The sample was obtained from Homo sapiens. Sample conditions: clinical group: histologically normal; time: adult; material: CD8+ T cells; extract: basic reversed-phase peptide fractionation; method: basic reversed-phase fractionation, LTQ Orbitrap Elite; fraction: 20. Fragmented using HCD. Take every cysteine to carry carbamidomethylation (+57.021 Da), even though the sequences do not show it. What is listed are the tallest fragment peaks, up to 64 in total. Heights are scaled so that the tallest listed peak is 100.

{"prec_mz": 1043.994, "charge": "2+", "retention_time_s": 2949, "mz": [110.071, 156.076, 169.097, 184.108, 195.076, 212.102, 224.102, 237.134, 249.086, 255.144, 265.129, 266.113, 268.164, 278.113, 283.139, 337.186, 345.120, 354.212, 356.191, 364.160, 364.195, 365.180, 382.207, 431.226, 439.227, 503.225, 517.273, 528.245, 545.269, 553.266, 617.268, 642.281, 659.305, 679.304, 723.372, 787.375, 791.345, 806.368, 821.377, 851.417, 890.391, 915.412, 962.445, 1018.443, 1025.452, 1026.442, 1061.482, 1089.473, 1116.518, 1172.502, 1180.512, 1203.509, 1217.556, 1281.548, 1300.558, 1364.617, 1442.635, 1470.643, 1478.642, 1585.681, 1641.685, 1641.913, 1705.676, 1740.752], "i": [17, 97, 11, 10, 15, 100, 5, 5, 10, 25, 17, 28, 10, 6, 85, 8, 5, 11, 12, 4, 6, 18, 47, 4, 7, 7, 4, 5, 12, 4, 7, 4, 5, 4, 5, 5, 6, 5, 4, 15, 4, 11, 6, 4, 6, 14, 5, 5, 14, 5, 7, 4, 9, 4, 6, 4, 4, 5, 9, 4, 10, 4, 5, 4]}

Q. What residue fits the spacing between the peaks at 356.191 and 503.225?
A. Spacing 147.034 -> methionine (M) with oxidation, residue mass 147.035.

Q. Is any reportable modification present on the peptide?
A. Yes, the peptide bears oxidation on M16.

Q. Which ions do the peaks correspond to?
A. {"156.08": "y_1", "255.14": "y_2", "356.19": "y_3", "503.23": "y_4", "617.27": "y_5", "787.38": "y_7", "212.10": "b_2", "283.14": "b_3", "382.21": "b_4", "545.27": "b_5", "237.13": "y_2-18", "439.23": "y_4-64", "553.27": "y_5-64", "723.37": "y_7-64", "195.08": "b_2-17", "265.13": "b_3-18", "266.11": "b_3-17", "364.20": "b_4-18", "365.18": "b_4-17", "528.25": "b_5-17", "642.28": "b_6-17", "184.11": "a_2", "354.21": "a_4", "517.27": "a_5", "169.10": "int. PA", "268.16": "int. PAV", "278.11": "int. YN", "431.23": "int. PAVY", "110.07": "imm H"}

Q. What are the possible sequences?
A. NPAVYNFTHQGAGLNM(ox)TVH (prob. 0.99)

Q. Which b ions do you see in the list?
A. b2, b3, b4 and b5.

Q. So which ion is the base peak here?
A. The peak at m/z 212.102 belongs to b_2, i.e. the first 2 residues (NP), charge 1+.

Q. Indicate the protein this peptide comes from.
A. Unconventional myosin-Ig (MYO1G, B0I1T2), residues 224 to 242.

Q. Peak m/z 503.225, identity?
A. It is y_4 at m/z 503.225: the last 4 residues (MTVH), charge 1+.